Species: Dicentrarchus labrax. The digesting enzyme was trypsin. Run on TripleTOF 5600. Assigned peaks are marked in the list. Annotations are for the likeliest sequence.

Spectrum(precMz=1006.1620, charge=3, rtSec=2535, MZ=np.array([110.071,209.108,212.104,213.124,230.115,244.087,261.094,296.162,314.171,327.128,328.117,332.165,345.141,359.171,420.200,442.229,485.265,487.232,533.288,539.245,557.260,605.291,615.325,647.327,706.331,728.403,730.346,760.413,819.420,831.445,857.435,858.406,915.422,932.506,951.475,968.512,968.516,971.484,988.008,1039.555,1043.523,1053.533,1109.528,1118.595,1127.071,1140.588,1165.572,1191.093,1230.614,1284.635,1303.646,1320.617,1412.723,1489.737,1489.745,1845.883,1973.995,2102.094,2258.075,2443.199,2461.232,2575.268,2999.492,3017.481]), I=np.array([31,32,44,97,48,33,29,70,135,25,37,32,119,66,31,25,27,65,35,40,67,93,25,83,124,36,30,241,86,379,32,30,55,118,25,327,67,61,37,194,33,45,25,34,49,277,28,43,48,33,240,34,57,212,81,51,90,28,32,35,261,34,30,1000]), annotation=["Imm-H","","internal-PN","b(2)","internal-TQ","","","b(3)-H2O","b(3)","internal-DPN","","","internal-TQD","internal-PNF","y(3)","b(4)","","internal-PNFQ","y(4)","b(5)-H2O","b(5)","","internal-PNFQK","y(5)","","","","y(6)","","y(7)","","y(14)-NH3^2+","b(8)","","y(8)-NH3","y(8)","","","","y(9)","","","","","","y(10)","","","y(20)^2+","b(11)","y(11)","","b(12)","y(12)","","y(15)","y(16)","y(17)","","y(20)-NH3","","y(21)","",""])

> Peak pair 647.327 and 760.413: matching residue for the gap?
Gap of 113.086 observed, consistent with residue mass 113.084 for leucine or isoleucine (L/I).

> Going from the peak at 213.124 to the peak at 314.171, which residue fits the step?
Peak-to-peak difference 101.047; matches threonine (T), residue mass 101.048.

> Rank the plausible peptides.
{"[Acetyl]-GLTQDPNFQKLQDWYTAHALNLNMR": 0.99}

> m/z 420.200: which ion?
It is y(3) at m/z 420.200: the last 3 residues (NMR), charge 1+.

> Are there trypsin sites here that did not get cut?
1, located after K10.